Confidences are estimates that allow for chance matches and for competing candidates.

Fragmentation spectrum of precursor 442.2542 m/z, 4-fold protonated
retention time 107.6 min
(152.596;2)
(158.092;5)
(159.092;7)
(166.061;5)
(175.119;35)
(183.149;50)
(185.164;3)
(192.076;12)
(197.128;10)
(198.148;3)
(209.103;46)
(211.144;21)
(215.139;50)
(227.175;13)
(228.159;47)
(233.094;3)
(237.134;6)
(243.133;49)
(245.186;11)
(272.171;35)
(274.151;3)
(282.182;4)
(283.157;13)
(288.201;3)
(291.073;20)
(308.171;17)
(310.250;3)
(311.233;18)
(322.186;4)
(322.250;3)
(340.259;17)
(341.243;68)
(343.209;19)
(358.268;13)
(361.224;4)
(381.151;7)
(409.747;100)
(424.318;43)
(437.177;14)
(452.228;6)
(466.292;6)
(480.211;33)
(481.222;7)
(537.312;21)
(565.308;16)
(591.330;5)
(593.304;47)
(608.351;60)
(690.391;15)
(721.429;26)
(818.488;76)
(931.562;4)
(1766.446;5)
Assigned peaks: 537.312 (y4), 608.351 (y5 +A), 721.429 (y6 +L), 361.224 (y6++), 818.488 (y7 +P), 409.747 (y7++), 931.562 (y8 +I), 466.292 (y8++), 209.103 (b2 +AH), 308.171 (b3 +V), 593.304 (b6 +DGI), 591.330 (y5-NH3), 565.308 (a6), 183.149 (internal-IP-CO), 211.144 (internal-IP), 215.139 (internal-LE-CO), 227.175 (internal-IL), 237.134 (internal-HV), 243.133 (internal-LE), 282.182 (internal-PLA)
Sequence: AHVDGILEIPLASFRK 0.99
Formula: C81H132N22O22
Calculated mass: 1764.9887 Da
Error: -0.5 ppm
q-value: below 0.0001
Taxon: Ruegeria pomeroyi
Measured neutral mass: 1764.988 Da

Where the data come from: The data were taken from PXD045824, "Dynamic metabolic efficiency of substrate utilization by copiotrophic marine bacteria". Species listed for the study: Alteromonas macleodii and Ruegeria pomeroyi DSS-3. The sample: strain: DSS-3; material: cells; medium: acetate. Proteins were cut into peptides with trypsin. Instrument of acquisition: Orbitrap Fusion.